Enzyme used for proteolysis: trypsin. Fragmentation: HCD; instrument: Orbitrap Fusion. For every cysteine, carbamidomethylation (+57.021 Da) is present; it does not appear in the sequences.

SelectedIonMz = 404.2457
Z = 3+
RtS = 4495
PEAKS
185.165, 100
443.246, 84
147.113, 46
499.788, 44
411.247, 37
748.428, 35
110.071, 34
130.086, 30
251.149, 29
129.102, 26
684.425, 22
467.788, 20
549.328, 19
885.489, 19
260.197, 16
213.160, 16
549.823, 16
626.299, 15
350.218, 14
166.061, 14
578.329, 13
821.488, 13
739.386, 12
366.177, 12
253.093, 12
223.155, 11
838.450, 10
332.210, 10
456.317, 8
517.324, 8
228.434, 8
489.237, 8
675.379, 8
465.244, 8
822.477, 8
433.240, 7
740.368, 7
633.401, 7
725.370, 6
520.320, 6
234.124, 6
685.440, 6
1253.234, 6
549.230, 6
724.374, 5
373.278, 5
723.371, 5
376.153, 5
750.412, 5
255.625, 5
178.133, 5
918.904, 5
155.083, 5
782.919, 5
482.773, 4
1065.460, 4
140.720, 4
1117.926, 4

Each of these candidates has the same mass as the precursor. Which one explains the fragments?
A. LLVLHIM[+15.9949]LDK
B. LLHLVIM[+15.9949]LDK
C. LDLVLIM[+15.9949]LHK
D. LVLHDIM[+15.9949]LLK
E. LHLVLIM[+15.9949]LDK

LVLHDIM[+15.9949]LLK, option D. Ion types: b and y; matched: 4 for A, 2 for B, 2 for C, 13 for D and 4 for E.

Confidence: 99%
Peak labels:
110.07 → imm H
129.10 → y1-H2O
130.09 → y1-NH3
147.11 → y1
185.17 → a2
213.16 → b2
223.16 → int. LH-CO
251.15 → int. LH
253.09 → int. HD
260.20 → y2
350.22 → int. VLH
366.18 → int. LHD
373.28 → y3
376.15 → int. DIM[+15.9949]
411.25 → y7-CH4SO(2+)
443.25 → y7(2+)
456.32 → y4-CH4SO
465.24 → int. VLHD
467.79 → y8-CH4SO(2+)
489.24 → int. DIM[+15.9949]L
499.79 → y8(2+)
517.32 → y9-CH4SO(2+)
520.32 → y4
549.33 → y9(2+)
578.33 → b5
633.40 → y5
684.43 → y6-CH4SO
748.43 → y6
821.49 → y7-CH4SO
838.45 → b7
885.49 → y7